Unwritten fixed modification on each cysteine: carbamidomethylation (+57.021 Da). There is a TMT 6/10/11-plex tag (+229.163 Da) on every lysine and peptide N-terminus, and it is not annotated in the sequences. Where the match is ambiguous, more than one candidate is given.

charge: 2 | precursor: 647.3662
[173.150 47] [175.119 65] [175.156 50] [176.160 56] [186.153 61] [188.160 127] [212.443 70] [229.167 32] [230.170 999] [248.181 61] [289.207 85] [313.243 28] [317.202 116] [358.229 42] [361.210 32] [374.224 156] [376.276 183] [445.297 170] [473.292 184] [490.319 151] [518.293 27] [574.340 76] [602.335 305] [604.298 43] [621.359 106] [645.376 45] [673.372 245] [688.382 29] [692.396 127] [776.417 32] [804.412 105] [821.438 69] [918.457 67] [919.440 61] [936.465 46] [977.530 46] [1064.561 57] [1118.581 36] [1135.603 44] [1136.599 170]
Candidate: SGVEAMNK
Conf.: almost certain, 99%
Mods: only the fixed ones | Error: +1.1 ppm | Matched intensity: 73% | Backbone bonds with an ion: 7 of 7 | Organism: Mus musculus | Observed mass: 1292.718 Da | Residues the ladder does not order: none
Interpreted peaks: y1 376.276, y2 490.319, y3 621.359, y4 692.396, y5 821.438, y7 977.530, b1 317.202, b2 374.224, b3 473.292, b4 602.335, b5 673.372, b6 804.412, b7 918.457, a1 289.207, a3 445.297, a4 574.340, a5 645.376, a6 776.417, cleaved tag 230.170

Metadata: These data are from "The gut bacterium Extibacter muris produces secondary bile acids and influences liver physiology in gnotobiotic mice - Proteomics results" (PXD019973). Organism of origin: Mus musculus. Mice were colonized from birth with the minimal microbiota Oligo-MM with or without Extibacter muris and fed a low-fat or high-fat diet for eight weeks. Liver proteomes were measured by TMT-labelled untargeted proteomics to assess the effect of E. muris colonization. Experimental condition: material: liver. The protein sample was treated with trypsin for digestion. Spectrometer: Q Exactive HF.